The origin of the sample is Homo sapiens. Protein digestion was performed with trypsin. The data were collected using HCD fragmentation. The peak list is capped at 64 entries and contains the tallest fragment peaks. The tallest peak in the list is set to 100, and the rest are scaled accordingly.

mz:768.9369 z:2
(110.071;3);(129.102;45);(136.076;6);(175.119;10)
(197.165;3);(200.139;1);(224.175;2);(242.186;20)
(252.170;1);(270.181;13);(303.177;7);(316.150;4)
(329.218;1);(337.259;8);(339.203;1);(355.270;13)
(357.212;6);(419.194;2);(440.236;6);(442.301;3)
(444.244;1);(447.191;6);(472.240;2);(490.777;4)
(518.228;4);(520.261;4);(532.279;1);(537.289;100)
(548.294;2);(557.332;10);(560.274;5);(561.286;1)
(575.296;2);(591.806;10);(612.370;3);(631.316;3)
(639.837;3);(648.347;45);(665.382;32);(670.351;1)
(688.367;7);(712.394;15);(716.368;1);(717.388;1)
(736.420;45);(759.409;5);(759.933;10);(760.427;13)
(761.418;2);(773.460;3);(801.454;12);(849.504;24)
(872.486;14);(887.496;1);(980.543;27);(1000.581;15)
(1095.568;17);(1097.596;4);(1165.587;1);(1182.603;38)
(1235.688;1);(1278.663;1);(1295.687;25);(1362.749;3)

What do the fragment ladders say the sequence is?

Precursor m/z = 768.9369, charge = 2+, neutral mass = 1535.859 Da.

y fragments, read from the C-terminus, starting with one water and one proton (19.018):
y1 175.119: +156.101 = R
y2 303.177: +128.058 = Q
y3 440.236: +137.059 = H
y4 537.289: +97.053 = P
y5 665.382: +128.093 = K
y6 736.420: +71.038 = A
y7 849.504: +113.084 = L/I
y8 980.543: +131.039 = M
y9 1095.568: +115.025 = D
y10 1182.603: +87.035 = S
y11 1295.687: +113.084 = L/I
Whole peptide (MH+) minus the last y ion: 241.18 = tentatively K + L/I, order unknown

Here is the b series, read from the N-terminus and starting from a proton (1.007):
b2 242.186: +241.179 = tentatively K + L/I, order unknown
b3 355.270: +113.084 = L/I
b4 442.301: +87.031 = S
b5 557.332: +115.031 = D
b6 688.367: +131.035 = M
b7 801.454: +113.087 = L/I
b8 872.486: +71.032 = A
b9 1000.581: +128.095 = K
b ion 1362.749: +362.168 = a stretch of undetermined residues
How far from the last b ion to MH+ minus water? 156.11 = R

Partial sequence: [241.179 Da]LSDMLAKPHQR. Leu and Ile weigh the same, so both are written L.

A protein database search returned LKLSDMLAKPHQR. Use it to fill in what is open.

LK weighs 241.179, for the gap of 241.179.
The whole peptide comes to 1535.861 Da, against 1535.859 measured.

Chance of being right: 99%
Peaks accounted for:
110.071	imm. H
175.119	y1
200.139	int AK
224.175	b2-H2O
242.186	b2
303.177	y2
316.150	int LSD
329.218	int KLS
337.259	b3-H2O
355.270	b3
440.236	y3
442.301	b4
444.244	int KLSD
447.191	int LSDM
490.777	y8++
520.261	y4-NH3
537.289	y4
548.294	y9++
557.332	b5
591.806	y10++
639.837	y11-NH3++
648.347	y11++
665.382	y5
688.367	b6
712.394	y12++
736.420	y6
759.933	p-H2O++
760.427	p-NH3++
773.460	a7
801.454	b7
849.504	y7
872.486	b8
980.543	y8
1000.581	b9
1095.568	y9
1182.603	y10
1278.663	y11-NH3
1295.687	y11
1362.749	b12